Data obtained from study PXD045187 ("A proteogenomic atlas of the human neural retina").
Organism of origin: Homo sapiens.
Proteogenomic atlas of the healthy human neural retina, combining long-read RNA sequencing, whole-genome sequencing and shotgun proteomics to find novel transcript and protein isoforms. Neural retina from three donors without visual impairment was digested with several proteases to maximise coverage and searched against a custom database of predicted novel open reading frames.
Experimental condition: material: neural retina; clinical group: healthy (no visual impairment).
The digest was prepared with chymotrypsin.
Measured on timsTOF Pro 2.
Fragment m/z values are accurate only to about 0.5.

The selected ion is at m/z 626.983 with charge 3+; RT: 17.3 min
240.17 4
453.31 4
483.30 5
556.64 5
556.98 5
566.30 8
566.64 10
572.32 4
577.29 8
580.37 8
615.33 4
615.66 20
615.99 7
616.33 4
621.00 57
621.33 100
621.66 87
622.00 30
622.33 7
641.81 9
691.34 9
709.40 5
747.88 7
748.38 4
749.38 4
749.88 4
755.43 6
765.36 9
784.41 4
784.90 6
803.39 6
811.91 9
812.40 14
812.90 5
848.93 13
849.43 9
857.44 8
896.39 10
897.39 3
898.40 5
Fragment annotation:
y6	765.36
y7 +M	896.39
y9²⁺ +EK	577.29
y10²⁺ +E	641.81
y12²⁺ +LV	747.88
y13²⁺ +Q	811.91
b14²⁺	857.44
b2-NH3	240.17
b5-NH3	580.37
b6-NH3	709.40
y11²⁺ or b11-H2O²⁺	691.34
precursor-H2O³⁺	621.33
y7 M+1	897.39
Proposed peptides:
- QKQLVEEKMERDAQF - high, 99%
PTMs: none
Backbone bonds with an ion: 7 of 14
Precursor neutral mass: 1877.927 Da
Order not shown by the fragments: Q1-K2, L4-V5, E7-K8, E10-Q14